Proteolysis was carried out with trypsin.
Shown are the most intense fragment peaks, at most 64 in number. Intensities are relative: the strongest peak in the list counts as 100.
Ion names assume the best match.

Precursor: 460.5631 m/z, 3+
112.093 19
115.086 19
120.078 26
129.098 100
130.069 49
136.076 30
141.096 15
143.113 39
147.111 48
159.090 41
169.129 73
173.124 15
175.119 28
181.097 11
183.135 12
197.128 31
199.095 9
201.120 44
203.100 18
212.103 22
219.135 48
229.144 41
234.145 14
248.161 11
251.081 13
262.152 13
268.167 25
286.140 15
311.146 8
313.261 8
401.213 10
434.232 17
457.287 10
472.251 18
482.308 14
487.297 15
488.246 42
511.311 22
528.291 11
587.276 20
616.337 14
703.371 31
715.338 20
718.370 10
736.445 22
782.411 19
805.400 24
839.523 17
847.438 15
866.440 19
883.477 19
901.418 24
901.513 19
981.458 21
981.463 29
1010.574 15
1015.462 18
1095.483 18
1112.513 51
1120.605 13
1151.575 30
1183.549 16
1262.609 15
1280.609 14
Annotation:
136.08	imm. Y
175.12	y1
201.12	a2
262.15	y2
286.14	b3
488.25	y4
616.34	y5
703.37	y6
866.44	y7
981.46	y8
1151.58	y10
1262.61	y11-H2O
1280.61	y11
Proposed sequence: VEGIDYSKPESR (99%)
PTMs: none | Elemental formula: C59H94N16O22 | Calculated monoisotopic mass: 1378.6729 Da | Intensity explained: 21% | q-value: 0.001
Probably co-isolated: PVAPNWQDHSTK/3 at m/z 460.56, with b2 197.13, y2 248.16, b3 268.17, y4 472.25, y5 587.28, y6 715.34, y7 901.42, y8 1015.46, y9 1112.51, y10 1183.55